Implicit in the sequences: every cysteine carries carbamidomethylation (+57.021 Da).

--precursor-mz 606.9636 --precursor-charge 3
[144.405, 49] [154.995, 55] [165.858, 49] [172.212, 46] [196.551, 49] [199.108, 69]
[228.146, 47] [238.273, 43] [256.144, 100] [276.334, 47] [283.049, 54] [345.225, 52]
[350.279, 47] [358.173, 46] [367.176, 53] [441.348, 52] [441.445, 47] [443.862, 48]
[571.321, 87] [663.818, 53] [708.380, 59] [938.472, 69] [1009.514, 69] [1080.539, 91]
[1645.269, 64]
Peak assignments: 345.23 -> y3 +AVR, 571.32 -> y5 +PE, 708.38 -> y6 +H, 938.47 -> y8 +TE, 1009.51 -> y9 +A, 1080.54 -> y10 +A
Match: AGPWTPEAATEHPEAVR (90%)
Modifications: none; Formula: C80H119N23O26; Mass error: -0.4 ppm; Matched intensity: 30%; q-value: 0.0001; Organism: Sparus aurata; Order not shown by the fragments: A1-E7, T10-E11, P13-E14, A15-R17

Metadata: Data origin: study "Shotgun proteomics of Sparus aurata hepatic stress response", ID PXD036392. This one is from Sparus aurata. Recorded for this sample: material: liver; trial: net handling; time: 45 days. Enzyme: trypsin. Acquisition was done on Q Exactive.